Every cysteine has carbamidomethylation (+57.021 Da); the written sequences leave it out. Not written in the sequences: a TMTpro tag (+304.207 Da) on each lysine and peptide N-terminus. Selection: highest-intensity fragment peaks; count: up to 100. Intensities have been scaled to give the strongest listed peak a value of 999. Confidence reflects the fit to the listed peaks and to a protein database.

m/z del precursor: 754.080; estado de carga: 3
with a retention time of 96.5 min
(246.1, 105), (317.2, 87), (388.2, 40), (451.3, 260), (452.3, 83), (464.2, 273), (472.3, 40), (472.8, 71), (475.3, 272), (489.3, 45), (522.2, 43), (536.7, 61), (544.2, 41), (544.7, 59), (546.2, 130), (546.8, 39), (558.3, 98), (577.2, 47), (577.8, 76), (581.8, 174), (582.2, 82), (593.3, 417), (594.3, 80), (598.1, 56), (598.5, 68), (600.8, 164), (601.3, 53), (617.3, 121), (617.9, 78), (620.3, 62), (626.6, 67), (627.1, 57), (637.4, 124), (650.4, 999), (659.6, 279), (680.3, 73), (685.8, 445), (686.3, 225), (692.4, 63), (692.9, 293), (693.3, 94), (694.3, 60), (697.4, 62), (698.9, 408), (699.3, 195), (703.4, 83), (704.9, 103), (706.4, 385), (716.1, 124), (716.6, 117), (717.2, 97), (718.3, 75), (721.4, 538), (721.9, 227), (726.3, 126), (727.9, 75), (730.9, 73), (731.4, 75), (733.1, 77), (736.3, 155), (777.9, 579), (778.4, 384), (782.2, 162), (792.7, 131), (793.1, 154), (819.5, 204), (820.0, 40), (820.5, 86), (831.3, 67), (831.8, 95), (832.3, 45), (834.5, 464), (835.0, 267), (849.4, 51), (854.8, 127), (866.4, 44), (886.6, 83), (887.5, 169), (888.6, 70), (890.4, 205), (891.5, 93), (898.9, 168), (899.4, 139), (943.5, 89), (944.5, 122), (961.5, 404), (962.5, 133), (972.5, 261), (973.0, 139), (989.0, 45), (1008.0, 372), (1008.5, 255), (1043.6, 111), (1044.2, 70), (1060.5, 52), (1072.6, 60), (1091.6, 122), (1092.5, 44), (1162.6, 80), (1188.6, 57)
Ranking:
1. AVPADQGEQVAAILEFAAR	99%
Modified residues: only the fixed ones | Elemental formula: C94[13C]7H163N25[15N]2O31 | Share of listed intensity explained: 49% | Backbone bonds with an ion: 13 of 18 | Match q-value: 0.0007 | Stretches of unproven order: A1-V2, P3-Q6, A18-R19
Peak annotations: b10 2+ (650.4); b13 2+ (777.9); b12 2+ (721.4); b14 2+ (834.5); b11 2+ (685.8); y5 (593.3); y9 (961.5); y6 (706.4); b17 2+ (1008.0); y12 2+ (659.6); y4 (464.2); b2 (475.3); b16 2+ (972.5); y8 (890.4); y7 (819.5); b15 2+ (898.9); b9 2+ (600.8); y9 isotope (962.5); y9-NH3 (944.5); b18 2+ or y10-NH3 (1043.6); y2 (246.1); y8 isotope (891.5); b7 (943.5); y3 (317.2); b6 (886.6); y5 isotope (594.3); b8 (1072.6); y11 (1188.6); y10 (1060.5)

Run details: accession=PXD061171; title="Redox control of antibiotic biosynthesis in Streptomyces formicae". Organism of origin: Streptomyces formicae. Recorded for this sample: material: whole-cell biomass; medium: SFM agar; time: 5 days growth. Digestion: trypsin. Instrument and fragmentation method: Orbitrap Eclipse, CID. Fragment masses are of low resolution, good to about 0.5 m/z.